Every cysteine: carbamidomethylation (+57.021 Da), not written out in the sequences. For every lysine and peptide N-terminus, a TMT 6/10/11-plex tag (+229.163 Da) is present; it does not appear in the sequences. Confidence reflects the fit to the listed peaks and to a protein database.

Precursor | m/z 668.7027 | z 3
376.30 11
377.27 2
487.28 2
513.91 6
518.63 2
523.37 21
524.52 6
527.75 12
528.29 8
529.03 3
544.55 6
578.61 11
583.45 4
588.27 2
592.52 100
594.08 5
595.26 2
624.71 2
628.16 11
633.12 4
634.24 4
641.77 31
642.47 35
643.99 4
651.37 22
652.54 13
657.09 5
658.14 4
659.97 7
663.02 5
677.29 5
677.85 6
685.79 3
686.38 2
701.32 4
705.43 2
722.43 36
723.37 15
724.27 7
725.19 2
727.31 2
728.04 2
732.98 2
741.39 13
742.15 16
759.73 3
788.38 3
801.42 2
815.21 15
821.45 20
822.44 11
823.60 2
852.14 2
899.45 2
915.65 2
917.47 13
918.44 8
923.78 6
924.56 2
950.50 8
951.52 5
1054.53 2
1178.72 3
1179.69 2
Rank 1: AGETLSEHEVAQFK
Confidence in the match: very high
Mods: only the fixed ones
Molecular formula: C83[13C]8H144N20[15N]2O28
Error: +6.6 ppm
Matched intensity: 64%
Cleavages seen: 11 of 13
Cleavage: one end was not made by the enzyme
Residues whose order the peaks leave open: A1-E3
Fragment ions: 592.52 = b9++ | 722.43 = y4 | 641.77 = b10++ | 651.37 = y3 | 523.37 = y2 | 821.45 = y5 | 723.37 = y4 isotope | 815.21 = b13++ or y12-H2O++ | 917.47 = b7 | 741.39 = b12++ | 527.75 = b8++ | 376.30 = y1 | 822.44 = y5 isotope | 950.50 = y6 | 918.44 = b7 isotope | 524.52 = y2 isotope | 951.52 = y6 isotope | 677.29 = b11++ | 701.32 = b5 | 788.38 = b6 | 377.27 = y1 isotope | 1054.53 = b8 | 487.28 = b3 | 588.27 = b4

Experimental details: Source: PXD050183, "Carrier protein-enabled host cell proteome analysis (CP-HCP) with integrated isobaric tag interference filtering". The origin of the sample is Escherichia coli. The study tests how a high-abundance recombinant protein (BSA) interferes with quantification of E. coli host cell proteins in TMT-multiplexed carrier-proteome experiments. It compares MS2 and MS3 (SPS with real-time search) acquisition methods and introduces an interference detection channel to flag co-isolation and co-fragmentation. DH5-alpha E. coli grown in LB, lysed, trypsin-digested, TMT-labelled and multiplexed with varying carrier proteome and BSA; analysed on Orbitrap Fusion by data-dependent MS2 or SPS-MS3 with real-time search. Experimental condition: strain: DH5-alpha; material: cell lysate digest; medium: LB broth. The digesting enzyme was trypsin. The instrument in this experiment was Orbitrap Fusion; ions were fragmented by CID. Fragment tolerance: 0.5 m/z.